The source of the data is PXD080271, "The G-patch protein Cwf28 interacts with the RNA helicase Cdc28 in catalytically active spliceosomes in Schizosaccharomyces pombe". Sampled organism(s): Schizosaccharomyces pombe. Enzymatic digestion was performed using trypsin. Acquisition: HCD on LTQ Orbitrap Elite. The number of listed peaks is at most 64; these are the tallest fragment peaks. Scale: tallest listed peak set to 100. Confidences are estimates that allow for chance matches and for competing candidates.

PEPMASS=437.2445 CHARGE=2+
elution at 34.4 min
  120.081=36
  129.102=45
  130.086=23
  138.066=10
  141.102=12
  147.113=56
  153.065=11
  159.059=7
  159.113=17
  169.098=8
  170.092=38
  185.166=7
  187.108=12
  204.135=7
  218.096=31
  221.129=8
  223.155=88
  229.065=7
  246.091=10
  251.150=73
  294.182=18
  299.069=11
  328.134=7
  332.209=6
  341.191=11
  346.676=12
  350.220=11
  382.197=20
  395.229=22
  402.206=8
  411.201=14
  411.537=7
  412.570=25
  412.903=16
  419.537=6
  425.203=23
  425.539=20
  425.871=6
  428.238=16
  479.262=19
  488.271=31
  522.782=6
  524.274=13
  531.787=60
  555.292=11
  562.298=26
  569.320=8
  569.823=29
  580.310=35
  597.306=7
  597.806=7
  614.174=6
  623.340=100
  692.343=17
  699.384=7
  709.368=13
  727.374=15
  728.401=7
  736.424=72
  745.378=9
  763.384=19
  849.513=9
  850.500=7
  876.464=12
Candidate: HIVETFK, probability 99%
Modifications: none | Mass error: -1.3 ppm | Explained intensity: 53% | Bond coverage: 6 of 6 | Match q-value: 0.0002 | Protein match: Iron-sulfur cluster biogenesis chaperone, mitochondrial (ssc1, P22774) | Precursor neutral mass: 872.474 Da
Matched peaks: 623.340 y5; 223.155 a2; 251.150 b2; 736.424 y6; 147.113 y1; 129.102 y1-H2O; 120.081 imm(F); 580.310 b5; 562.298 b5-H2O; 130.086 y1-NH3; 395.229 y3; 479.262 b4; 294.182 y2; 428.238 p-H2O++; 727.374 b6; 524.274 y4; 709.368 b6-H2O; 350.220 b3; 699.384 a6; 332.209 b3-H2O